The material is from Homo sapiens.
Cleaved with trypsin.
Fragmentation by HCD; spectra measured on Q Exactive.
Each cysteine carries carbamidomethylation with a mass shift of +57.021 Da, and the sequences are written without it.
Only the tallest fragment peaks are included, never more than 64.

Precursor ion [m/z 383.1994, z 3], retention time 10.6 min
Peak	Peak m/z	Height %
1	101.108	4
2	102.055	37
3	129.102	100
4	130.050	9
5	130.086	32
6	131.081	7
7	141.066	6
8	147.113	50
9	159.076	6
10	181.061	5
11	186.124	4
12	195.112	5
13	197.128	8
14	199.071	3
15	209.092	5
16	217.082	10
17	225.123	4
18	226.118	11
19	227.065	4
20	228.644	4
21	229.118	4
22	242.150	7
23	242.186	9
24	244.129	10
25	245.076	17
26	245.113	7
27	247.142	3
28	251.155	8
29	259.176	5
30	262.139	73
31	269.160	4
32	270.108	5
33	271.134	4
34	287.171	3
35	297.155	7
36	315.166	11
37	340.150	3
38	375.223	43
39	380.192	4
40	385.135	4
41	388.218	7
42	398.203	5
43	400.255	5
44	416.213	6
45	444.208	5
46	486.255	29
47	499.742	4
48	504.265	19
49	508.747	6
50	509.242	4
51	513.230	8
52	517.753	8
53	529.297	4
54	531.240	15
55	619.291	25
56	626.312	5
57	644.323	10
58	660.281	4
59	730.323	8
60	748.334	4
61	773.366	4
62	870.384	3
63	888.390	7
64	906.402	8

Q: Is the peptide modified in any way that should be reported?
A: No reportable modification.

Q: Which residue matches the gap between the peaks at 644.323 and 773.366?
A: The distance between the peaks is 129.043, which fits the residue mass of glutamate (E), 129.043.

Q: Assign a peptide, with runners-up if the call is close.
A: LKGTEDELDK - high, 99%

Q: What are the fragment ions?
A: {"101.108": "immonium K", "102.055": "immonium E", "129.102": "y1-H2O+", "130.086": "y1-NH3+", "131.081": "int GT-CO", "141.066": "int GT-H2O", "147.113": "y1+", "159.076": "int GT", "186.124": "int KG", "217.082": "int ED-CO", "227.065": "int ED-H2O", "229.118": "int LD", "242.186": "b2+", "244.129": "y2-H2O+", "245.076": "int ED", "245.113": "y2-NH3+", "262.139": "y2+", "269.160": "int KGT-H2O", "287.171": "int KGT", "375.223": "y3+", "400.255": "b4+", "416.213": "int KGTE", "486.255": "y4-H2O+", "504.265": "y4+", "508.747": "y9-H2O++", "509.242": "y9-NH3++", "517.753": "y9++", "529.297": "b5+", "619.291": "y5+", "626.312": "b6-H2O+", "644.323": "b6+", "730.323": "y6-H2O+", "748.334": "y6+", "773.366": "b7+", "888.390": "y8-H2O+", "906.402": "y8+"}

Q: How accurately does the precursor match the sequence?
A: A theoretical m/z of 383.1996 puts the error at -0.4 ppm.

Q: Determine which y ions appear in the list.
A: y1, y2, y3, y4, y5, y6, y8 and y9.

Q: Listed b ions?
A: b2, b4, b5, b6 and b7.

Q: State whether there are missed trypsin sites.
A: The number of missed sites is 1: after K2.